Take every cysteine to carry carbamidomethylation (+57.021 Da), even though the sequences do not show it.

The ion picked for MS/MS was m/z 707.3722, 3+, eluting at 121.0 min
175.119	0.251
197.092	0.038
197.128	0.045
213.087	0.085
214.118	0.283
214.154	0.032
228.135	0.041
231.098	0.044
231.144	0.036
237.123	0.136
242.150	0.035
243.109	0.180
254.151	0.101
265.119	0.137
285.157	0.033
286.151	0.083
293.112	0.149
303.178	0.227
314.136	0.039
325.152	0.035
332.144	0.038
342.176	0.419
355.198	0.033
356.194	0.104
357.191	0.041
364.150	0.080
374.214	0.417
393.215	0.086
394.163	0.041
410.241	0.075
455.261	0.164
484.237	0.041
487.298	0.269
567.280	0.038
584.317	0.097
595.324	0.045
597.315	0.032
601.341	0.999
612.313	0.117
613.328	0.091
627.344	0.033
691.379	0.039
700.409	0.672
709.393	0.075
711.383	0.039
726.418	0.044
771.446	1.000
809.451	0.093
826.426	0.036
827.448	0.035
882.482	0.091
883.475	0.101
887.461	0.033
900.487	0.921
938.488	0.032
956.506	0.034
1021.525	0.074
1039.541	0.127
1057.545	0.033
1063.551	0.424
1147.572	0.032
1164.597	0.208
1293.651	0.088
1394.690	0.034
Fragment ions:
175.119  y1 +R
303.178  y2 +Q
374.214  y3 +A
487.298  y4 +L
601.341  y5 +N
700.409  y6 +V
771.446  y7 +A
900.487  y8 +E
1063.551  y9 +Y
1164.597  y10 +T
1293.651  y11 +E
1394.690  y12 +T
214.118  b2 +VN
342.176  b3 +Q
455.261  b4 +I
613.328  b6 +GT
726.418  b7 +L
956.506  b9 +TE
1057.545  b10 +T
286.151  y2-NH3
357.191  y3-NH3
584.317  y5-NH3
882.482  y8-H2O
1147.572  y10-NH3
197.092  b2-NH3
325.152  b3-NH3
595.324  b6-H2O
709.393  b7-NH3
809.451  b8-H2O
938.488  b9-H2O
1039.541  b10-H2O
213.087  int(TE-H2O)
214.154  int(QI-CO)
228.135  int(NL)
231.098  int(TE)
237.123  int(TY-CO)
242.150  int(QI)
243.109  int(NQ)
265.119  int(TY)
285.157  int(AVN)
293.112  int(YE)
314.136  int(TET-H2O)
332.144  int(TET)
356.194  int(NQI)
364.150  int(YEA)
394.163  int(ETY)
Assignment: VNQIGTLTETYEAVNLAQR
Conf.: very strong, 99%
Modifications: none; Theoretical neutral mass: 2119.0909 Da; Precursor mass error: +1.8 ppm; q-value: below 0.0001; Source protein: Enolase (eno, Q6MPQ2); Location: 336-354; Residues the ladder does not order: V1-N2, G5-T6

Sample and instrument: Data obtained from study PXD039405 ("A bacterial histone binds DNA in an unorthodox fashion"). Conditions of this sample: organism: Bdellovibrio bacteriovorus; material: cells; extract: whole cell extract; method: Q Exactive, HCD, 120 min gradient. Enzyme used for proteolysis: trypsin. Fragmentation technique: HCD.